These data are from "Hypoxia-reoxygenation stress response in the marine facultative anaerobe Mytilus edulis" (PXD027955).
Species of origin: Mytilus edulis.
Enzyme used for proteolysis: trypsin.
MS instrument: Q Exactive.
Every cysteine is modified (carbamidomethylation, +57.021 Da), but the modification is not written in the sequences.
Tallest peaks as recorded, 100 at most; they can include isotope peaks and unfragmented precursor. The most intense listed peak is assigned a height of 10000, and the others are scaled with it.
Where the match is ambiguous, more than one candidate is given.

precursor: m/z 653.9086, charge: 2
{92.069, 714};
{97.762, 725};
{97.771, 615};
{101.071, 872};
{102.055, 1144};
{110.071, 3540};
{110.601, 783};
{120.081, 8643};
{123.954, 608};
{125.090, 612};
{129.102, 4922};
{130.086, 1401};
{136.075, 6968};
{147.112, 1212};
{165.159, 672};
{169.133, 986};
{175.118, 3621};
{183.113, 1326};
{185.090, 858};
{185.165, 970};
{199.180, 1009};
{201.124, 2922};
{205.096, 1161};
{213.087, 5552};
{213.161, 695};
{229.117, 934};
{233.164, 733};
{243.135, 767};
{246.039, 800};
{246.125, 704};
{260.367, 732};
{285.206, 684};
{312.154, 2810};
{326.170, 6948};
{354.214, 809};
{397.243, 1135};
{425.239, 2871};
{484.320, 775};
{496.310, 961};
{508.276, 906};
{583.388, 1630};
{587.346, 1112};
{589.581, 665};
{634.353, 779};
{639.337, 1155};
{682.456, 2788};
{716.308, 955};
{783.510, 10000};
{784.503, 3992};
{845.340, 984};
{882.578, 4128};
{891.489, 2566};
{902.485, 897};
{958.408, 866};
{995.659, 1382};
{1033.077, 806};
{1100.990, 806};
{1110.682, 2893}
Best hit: VPDLVTVVLPVR (high)
Mods: none | Elemental formula: C61H107N15O16 | Calculated monoisotopic mass: 1305.8020 Da | Mass error: +0.5 ppm | Share of listed intensity explained: 38% | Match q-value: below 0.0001 | Precursor neutral mass: 1305.803 Da | Order not shown by the fragments: V1-P2, L9-V11
Interpreted peaks: 169.133: a2, 175.118: y1, 312.154: b3, 326.170: internal PDL, 354.214: y3-NH3, 397.243: a4, 425.239: b4, 484.320: y4, 583.388: y5, 682.456: y6, 783.510: y7, 882.578: y8, 995.659: y9, 1110.682: y10